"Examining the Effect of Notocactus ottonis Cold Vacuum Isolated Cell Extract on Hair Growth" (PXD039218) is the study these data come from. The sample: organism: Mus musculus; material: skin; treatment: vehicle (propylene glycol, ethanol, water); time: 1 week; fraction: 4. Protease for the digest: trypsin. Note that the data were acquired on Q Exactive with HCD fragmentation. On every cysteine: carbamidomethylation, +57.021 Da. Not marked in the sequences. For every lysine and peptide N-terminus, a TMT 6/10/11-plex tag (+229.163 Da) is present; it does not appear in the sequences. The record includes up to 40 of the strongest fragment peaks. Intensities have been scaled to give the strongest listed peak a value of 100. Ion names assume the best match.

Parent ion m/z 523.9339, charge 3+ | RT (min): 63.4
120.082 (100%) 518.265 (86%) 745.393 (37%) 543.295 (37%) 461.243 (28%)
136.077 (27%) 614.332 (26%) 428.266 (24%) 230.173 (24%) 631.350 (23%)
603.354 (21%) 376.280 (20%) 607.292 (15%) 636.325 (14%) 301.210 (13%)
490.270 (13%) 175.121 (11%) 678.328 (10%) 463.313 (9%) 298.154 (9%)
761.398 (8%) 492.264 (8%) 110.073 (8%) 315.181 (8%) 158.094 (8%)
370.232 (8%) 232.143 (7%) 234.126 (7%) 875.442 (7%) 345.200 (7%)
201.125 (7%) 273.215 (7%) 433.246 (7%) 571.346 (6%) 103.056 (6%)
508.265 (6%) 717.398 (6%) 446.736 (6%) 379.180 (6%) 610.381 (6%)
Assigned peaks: imm(F) 120.082, b3 518.265, b5 745.393, y5-CH4SO 543.295, b2 461.243, y6-CH4SO 614.332, y4-CH4SO 428.266, whole tag 230.173, b4 631.350, a4 603.354, y5 607.292, b1 301.210, a3 490.270, y1 175.121, y6 678.328, y7-CH4SO 761.398, y4 492.264, y3-CH4SO 315.181, y1-NH3 158.094, y2 232.143, b6-NH3 875.442, a1 273.215, a2 433.246, a5 717.398, y3 379.180
Candidate: ACGLNFADLM[Oxidation]GR
Confidence in the match: 0.99
Modifications: oxidation on M10 | Elemental formula: C63[13C]4H109N18[15N]O20S2 | Calculated mass: 1568.7642 Da | Mass error: +10.0 ppm | Share of listed intensity explained: 79% | Cleavages seen: 11 of 11 | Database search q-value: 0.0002 | Measured neutral mass: 1568.780 Da